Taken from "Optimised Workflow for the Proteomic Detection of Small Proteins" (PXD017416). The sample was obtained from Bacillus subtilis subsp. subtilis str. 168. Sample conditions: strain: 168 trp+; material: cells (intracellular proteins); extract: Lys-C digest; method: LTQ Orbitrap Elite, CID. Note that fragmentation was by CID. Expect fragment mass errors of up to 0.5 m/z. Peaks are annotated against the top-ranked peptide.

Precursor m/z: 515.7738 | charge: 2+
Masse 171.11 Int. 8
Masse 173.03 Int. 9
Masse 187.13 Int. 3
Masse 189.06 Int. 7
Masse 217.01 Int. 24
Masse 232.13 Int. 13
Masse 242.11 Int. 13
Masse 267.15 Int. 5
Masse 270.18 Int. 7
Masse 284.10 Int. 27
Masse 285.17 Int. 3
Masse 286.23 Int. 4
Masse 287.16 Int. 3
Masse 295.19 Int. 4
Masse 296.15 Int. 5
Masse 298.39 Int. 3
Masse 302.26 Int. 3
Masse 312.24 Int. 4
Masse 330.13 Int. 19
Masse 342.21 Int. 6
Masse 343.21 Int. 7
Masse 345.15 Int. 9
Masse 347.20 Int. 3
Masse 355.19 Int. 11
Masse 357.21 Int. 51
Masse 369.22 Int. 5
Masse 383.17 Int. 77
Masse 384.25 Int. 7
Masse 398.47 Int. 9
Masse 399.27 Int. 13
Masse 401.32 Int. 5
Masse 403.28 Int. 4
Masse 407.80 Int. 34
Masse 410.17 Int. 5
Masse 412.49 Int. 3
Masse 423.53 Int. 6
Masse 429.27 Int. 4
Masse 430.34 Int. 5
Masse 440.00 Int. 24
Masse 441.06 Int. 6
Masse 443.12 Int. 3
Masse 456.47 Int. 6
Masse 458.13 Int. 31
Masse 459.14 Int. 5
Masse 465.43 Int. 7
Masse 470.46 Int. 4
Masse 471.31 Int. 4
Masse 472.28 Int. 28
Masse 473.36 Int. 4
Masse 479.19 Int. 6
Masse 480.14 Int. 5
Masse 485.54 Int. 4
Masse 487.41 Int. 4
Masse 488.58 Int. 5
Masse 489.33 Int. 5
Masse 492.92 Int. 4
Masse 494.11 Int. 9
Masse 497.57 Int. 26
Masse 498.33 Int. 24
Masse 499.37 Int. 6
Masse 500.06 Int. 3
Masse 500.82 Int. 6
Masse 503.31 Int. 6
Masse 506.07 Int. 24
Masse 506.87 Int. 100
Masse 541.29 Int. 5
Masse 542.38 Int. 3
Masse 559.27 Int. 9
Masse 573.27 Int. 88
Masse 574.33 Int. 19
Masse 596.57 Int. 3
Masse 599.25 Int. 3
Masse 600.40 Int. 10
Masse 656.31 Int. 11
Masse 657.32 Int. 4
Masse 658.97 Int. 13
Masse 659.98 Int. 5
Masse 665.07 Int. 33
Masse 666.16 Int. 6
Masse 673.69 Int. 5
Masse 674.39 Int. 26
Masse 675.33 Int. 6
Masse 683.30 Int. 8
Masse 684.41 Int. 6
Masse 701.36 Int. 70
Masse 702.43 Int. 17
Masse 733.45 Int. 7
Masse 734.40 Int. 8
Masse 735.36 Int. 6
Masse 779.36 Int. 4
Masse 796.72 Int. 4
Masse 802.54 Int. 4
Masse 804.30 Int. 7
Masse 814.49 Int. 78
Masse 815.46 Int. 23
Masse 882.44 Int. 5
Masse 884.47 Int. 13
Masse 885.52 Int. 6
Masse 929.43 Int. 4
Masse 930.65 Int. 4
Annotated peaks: 357.21 y3, 472.28 y4, 573.27 y5, 701.36 y6, 814.49 y7, 407.80 y7++, 929.43 y8, 217.01 b2, 330.13 b3, 458.13 b4, 559.27 b5, 674.39 b6, 884.47 b8, 242.11 y2-H2O, 683.30 y6-H2O, 541.29 b5-H2O, 656.31 b6-H2O, 189.06 a2, 506.87 prec-H2O++, 459.14 b4 isotope, 473.36 y4 isotope, 574.33 y5 isotope, 675.33 b6 isotope, 702.43 y6 isotope, 815.46 y7 isotope, 885.52 b8 isotope
Leading candidate: TDLQTDPLK, 99%
Elemental formula: C44H75N11O17
Mass error: -1.2 ppm
Backbone bonds with an ion: 7 of 8
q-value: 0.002
Residues whose order the peaks leave open: P7-L8